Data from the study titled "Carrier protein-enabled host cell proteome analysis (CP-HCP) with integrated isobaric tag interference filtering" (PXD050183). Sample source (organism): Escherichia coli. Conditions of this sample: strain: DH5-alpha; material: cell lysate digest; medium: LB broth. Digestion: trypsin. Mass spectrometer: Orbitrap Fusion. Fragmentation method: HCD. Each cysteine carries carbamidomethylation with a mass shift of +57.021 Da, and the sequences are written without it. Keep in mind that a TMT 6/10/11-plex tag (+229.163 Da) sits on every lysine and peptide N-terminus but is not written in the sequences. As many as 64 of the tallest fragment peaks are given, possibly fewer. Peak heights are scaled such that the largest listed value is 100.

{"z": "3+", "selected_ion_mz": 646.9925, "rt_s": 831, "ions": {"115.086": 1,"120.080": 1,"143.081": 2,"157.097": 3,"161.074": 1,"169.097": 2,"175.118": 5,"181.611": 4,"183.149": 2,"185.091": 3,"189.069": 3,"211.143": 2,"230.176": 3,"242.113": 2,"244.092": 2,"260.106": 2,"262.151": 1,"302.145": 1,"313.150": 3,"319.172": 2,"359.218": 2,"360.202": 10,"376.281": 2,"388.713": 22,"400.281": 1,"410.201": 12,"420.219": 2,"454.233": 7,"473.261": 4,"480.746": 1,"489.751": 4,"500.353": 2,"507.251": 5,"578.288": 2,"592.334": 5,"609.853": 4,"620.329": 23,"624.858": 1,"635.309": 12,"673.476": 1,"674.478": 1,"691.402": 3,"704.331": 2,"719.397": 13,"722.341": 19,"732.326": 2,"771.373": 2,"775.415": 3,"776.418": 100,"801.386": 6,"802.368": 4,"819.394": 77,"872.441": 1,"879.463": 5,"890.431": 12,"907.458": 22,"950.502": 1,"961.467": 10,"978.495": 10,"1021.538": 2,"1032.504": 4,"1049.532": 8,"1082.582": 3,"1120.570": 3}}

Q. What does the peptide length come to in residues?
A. The peptide has 19 residues.

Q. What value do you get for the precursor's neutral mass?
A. Neutral mass: 1937.956 Da; formula: (m/z − 1.00728) × 3.

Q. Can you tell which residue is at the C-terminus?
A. R, that is, arginine.

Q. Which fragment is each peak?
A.
175.118	y1 +R
262.151	y2 +S
319.172	y3 +G
420.219	y4 +T
507.251	y5 +S
578.288	y6 +A
635.309	y7 +G
722.341	y8 +S
819.394	y9 +P
410.201	y9 2+
890.431	y10 +A
961.467	y11 +A
1032.504	y12 +A
620.329	b4
719.397	b5 +V
776.418	b6 +G
907.458	b7 +M
978.495	b8 +A
1049.532	b9 +A
1120.570	b10 +A
302.145	y3-NH3
704.331	y8-H2O
801.386	y9-H2O
802.368	y9-NH3
879.463	a7
1021.538	a9
115.086	int AA-CO
143.081	int AA
157.097	int VG
161.074	int GM-CO
169.097	int AP
185.091	int PS
189.069	int GM
242.113	int PSG
260.106	int GMA
313.150	int APSG
120.080	immonium F

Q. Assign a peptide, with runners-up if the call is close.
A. EGGFVGMAAAPSGASTGSR (confidence 99%)

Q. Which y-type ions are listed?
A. y1, y2, y3, y4, y5, y6, y7, y8, y9, y10, y11 and y12.

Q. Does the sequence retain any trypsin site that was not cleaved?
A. No, none.

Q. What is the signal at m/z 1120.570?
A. The m/z 1120.570 peak is b10, meaning the first 10 residues (EGGFVGMAAA), charge 1+.